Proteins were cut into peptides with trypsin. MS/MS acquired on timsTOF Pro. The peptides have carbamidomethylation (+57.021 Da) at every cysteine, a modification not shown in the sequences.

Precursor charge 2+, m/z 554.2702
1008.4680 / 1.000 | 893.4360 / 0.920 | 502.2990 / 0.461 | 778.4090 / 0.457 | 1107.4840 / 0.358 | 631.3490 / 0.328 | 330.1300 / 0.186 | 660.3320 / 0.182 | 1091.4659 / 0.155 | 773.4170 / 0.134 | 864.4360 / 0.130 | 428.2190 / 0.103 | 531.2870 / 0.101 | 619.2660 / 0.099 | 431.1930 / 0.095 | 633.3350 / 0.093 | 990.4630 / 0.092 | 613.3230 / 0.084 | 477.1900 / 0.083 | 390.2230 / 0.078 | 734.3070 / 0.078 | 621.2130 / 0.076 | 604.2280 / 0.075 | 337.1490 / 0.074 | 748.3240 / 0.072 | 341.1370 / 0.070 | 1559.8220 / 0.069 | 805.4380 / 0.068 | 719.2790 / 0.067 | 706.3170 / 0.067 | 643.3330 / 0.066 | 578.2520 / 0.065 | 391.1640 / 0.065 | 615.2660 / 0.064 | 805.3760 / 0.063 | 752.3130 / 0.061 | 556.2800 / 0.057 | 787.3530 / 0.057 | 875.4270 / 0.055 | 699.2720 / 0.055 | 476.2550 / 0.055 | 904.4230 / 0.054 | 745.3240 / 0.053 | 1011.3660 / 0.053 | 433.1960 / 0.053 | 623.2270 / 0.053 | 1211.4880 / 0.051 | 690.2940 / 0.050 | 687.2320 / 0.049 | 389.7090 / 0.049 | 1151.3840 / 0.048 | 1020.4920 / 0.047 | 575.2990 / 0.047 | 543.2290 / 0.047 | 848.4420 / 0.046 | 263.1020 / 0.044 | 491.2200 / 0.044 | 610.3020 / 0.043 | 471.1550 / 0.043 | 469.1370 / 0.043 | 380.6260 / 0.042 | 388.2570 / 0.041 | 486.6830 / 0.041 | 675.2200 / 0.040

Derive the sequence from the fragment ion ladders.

A precursor at m/z 554.2702 with charge 2+ means a neutral mass of 1106.526 Da.

y ladder, read from the C-terminal end, beginning with water plus a proton (19.018):
y 388.2570: +369.2392 = residues left unassigned
y 502.2990: +114.0420 = N
y 631.3490: +129.0500 = E
y 778.4090: +147.0600 = F
y 893.4360: +115.0270 = D
y 1008.4680: +115.0320 = D
From the last y ion to the intact peptide (MH+): 99.07 = V

Combined: VDDFEN<gap 369.2392>. These steps give only the mass of each gap.

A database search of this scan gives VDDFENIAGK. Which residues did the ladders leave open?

Gap 369.2392 -> IAGK (369.238)
Calculated mass 1106.524 Da; observed 1106.526 Da.

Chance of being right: 99%
Ions assigned:
388.2570  y4
502.2990  y5
631.3490  y6
778.4090  y7
389.7090  y7²⁺
893.4360  y8
1008.4680  y9
330.1300  b3
875.4270  y8-H2O
990.4630  y9-H2O
263.1020  int. DF
391.1640  int. FEN